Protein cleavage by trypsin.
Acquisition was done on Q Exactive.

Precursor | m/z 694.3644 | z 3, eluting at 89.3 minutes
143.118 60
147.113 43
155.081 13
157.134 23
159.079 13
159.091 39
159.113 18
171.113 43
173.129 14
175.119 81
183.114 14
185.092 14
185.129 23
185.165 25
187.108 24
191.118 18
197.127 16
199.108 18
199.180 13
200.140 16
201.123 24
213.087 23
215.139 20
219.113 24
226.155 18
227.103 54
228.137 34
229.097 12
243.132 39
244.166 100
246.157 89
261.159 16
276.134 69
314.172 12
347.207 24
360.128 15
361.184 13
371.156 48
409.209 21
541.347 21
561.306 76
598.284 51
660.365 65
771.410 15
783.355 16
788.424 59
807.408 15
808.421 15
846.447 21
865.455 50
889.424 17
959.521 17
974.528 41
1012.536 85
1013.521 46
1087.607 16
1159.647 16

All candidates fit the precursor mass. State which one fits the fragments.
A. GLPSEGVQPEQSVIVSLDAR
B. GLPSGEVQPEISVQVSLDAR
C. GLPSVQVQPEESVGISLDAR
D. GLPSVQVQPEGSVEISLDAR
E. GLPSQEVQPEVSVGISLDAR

The answer is B, GLPSGEVQPEISVQVSLDAR. Totals of matched b and y ions: 9 for A, 11 for B, 6 for C, 6 for D and 6 for E.

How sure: 99%
Fragment annotation: 143.118 [a2], 171.113 [b2], 175.119 [y1], 246.157 [y2], 361.184 [y3], 371.156 [internal-PSGE], 561.306 [y5], 598.284 [internal-PSGEVQ], 660.365 [y6], 771.410 [y7-NH3], 788.424 [y7], 865.455 [b9], 974.528 [y9], 1012.536 [y19^2+], 1087.607 [y10]